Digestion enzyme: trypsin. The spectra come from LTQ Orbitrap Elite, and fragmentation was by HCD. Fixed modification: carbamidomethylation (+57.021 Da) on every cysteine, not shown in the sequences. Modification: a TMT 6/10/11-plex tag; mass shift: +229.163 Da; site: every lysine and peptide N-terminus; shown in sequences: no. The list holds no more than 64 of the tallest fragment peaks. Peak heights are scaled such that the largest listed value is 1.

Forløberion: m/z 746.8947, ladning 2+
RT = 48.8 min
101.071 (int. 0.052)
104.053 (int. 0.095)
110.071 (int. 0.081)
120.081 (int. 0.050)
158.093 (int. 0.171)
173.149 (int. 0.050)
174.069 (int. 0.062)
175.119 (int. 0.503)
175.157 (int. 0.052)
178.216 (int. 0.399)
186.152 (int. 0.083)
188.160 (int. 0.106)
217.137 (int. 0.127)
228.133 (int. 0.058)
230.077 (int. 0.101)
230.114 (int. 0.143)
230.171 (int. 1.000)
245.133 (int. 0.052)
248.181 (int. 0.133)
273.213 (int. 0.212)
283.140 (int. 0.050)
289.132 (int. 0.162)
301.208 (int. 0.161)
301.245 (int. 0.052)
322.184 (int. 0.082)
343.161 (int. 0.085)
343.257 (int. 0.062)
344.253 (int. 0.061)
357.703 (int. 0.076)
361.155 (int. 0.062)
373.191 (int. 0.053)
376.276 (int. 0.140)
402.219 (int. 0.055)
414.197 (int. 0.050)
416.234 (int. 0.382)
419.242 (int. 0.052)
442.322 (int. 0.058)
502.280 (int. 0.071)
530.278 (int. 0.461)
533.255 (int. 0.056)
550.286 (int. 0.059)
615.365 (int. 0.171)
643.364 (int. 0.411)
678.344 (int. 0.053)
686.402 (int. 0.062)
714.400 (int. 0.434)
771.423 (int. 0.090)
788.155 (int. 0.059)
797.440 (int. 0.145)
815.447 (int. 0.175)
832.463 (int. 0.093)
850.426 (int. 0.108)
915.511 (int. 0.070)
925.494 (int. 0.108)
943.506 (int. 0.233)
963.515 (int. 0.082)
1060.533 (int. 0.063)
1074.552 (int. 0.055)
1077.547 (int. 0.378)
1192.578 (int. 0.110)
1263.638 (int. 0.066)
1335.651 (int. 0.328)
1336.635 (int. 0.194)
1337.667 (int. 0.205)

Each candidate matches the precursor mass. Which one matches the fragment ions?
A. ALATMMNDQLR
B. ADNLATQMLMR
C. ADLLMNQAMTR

B.

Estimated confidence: 99%
Peak identities:
175.119 → y1
419.242 → y3
550.286 → y4
678.344 → y5
850.426 → y7
963.515 → y8
1077.547 → y9
1192.578 → y10
301.208 → b1
416.234 → b2
530.278 → b3
643.364 → b4
714.400 → b5
815.447 → b6
943.506 → b7
1074.552 → b8
158.093 → y1-NH3
289.132 → y2-NH3
402.219 → y3-NH3
533.255 → y4-NH3
1060.533 → y9-NH3
797.440 → b6-H2O
925.494 → b7-H2O
273.213 → a1
502.280 → a3
615.365 → a4
686.402 → a5
915.511 → a7
217.137 → internal ML-CO
228.133 → internal NL
230.077 → internal DN
230.114 → internal TQ
245.133 → internal ML
343.161 → internal DNL
361.155 → internal TQM
373.191 → internal QML
414.197 → internal DNLA
101.071 → immonium Q
104.053 → immonium M
230.171 → intact tag